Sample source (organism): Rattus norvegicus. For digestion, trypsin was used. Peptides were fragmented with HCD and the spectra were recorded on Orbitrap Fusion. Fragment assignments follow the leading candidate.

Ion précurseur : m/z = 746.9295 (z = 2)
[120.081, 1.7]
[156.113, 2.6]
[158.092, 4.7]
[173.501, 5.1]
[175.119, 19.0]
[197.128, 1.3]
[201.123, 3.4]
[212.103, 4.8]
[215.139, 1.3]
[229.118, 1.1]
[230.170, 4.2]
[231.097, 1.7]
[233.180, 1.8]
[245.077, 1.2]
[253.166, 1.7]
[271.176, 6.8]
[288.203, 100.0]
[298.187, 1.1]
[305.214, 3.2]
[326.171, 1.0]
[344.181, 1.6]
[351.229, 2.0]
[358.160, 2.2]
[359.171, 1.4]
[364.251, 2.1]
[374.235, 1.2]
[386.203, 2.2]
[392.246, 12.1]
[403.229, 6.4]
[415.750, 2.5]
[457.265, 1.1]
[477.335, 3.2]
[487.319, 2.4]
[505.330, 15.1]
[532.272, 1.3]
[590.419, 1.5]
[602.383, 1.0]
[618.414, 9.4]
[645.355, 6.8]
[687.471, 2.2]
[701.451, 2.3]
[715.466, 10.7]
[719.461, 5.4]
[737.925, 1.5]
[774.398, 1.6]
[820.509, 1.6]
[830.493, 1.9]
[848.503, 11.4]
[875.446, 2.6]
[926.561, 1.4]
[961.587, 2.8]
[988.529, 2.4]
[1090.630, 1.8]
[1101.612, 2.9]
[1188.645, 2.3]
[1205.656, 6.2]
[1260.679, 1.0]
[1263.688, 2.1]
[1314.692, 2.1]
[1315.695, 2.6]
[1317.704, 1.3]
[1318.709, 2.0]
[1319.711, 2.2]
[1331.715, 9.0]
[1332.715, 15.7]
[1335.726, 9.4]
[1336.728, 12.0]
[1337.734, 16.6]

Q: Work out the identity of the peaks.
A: 288.20 (y(2)) | 175.12 (y(1)) | 505.33 (b(2)) | 392.25 (b(1)) | 848.50 (b(5)) | 618.41 (b(3)) | 645.36 (y(5)) | 271.18 (y(2)-NH3) | 403.23 (y(3)) | 1205.66 (b(8)) | 719.46 (b(4)) | 158.09 (y(1)-NH3) | 201.12 (int DL-CO) | 477.34 (a(2)) | 305.21 (cleaved tag) | 1101.61 (y(9)) | 961.59 (b(6)) | 875.45 (y(7)) | 487.32 (b(2)-H2O) | 988.53 (y(8)) | 701.45 (b(4)-H2O) | 358.16 (int IED) | 386.20 (y(3)-NH3) | 364.25 (a(1)) | 830.49 (b(5)-H2O) | 1090.63 (b(7)) | 231.10 (int TE) | 344.18 (int LTE) | 820.51 (a(5)) | 774.40 (y(6)) | 590.42 (a(3)) | 737.93 (p-H2O(2+)) | 215.14 (int LT) | 197.13 (int LT-H2O) | 532.27 (y(4)) | 245.08 (int ED) | 229.12 (int DL) | 457.27 (int LLTE) | 326.17 (int LTE-H2O)

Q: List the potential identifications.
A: (tmtpro)-SLLTEIEDLR
Reliability: 0.99